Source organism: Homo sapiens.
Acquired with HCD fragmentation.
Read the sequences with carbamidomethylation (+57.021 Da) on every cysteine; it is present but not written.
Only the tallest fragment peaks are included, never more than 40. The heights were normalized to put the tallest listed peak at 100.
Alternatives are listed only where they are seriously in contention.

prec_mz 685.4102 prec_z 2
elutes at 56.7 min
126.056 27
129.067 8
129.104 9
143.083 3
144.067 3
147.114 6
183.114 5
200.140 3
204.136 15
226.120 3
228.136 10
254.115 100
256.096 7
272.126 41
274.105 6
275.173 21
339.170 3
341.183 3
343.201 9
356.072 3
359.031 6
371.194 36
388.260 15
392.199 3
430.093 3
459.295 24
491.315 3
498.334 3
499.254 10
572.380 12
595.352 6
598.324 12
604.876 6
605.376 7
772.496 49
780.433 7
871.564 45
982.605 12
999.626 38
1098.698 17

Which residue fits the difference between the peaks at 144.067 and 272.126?
The peaks are 128.059 apart, matching glutamine (Q) with residue mass 128.059.

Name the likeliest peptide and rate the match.
(ac)-TQVQVSLLALAGK [almost certain, 99%]

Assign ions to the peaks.
b2-18	254.12
y8	772.50
y9	871.56
b2	272.13
y10	999.63
b3	371.19
y5	459.30
y3	275.17
y11	1098.70
y4	388.26
y2	204.14
b5	598.32
y6	572.38
y10-17	982.61
QV internal	228.14
b4	499.25
a3	343.20
y1-18	129.10
AG internal	129.07
y12-18^2+ 13C	605.38
b7-18	780.43
y1	147.11
y12-18^2+	604.88
QV-28 internal	200.14
b1	144.07
y10-18^2+	491.32

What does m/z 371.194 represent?
What appears at m/z 371.194 is b3, namely the first 3 residues (TQV), charge 1+.